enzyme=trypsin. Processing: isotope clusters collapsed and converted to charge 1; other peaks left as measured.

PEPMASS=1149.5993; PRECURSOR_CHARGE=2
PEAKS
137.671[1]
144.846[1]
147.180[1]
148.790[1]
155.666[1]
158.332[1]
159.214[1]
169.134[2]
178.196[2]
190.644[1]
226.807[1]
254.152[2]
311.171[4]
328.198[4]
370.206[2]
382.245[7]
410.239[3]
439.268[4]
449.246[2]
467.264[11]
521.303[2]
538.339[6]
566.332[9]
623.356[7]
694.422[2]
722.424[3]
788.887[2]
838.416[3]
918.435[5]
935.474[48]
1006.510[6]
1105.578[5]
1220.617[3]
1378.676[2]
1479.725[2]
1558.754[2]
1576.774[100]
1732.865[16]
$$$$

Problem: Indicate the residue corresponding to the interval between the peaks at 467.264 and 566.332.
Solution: Taking the difference yields 99.068, in agreement with valine (V), residue mass 99.068.

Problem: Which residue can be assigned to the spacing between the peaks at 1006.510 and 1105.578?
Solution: The gap is 99.068, which matches valine (V), residue mass 99.068.

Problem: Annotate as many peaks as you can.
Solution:
838.416 y7
935.474 y8 +P
1006.510 y9 +A
1105.578 y10 +V
1220.617 y11 +D
1378.676 y13 +GT
1479.725 y14 +T
1576.774 y15 +P
788.887 y15²⁺
1732.865 y17 +GV
254.152 b3 +GVP
410.239 b5 +VG
467.264 b6 +G
566.332 b7 +V
623.356 b8 +G
722.424 b9 +V
918.435 y8-NH3
1558.754 y15-H2O
449.246 b6-H2O
382.245 a5
439.268 a6
538.339 a7
694.422 a9
311.171 int PVGG

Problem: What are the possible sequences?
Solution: GVPVGGVGVPTGTDVAPPPPWEGR
How sure: high, 99%
Other candidates: none

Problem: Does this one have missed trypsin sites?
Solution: No.

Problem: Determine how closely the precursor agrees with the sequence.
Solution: The error is +1.6 ppm, given a calculated m/z of 1149.5975.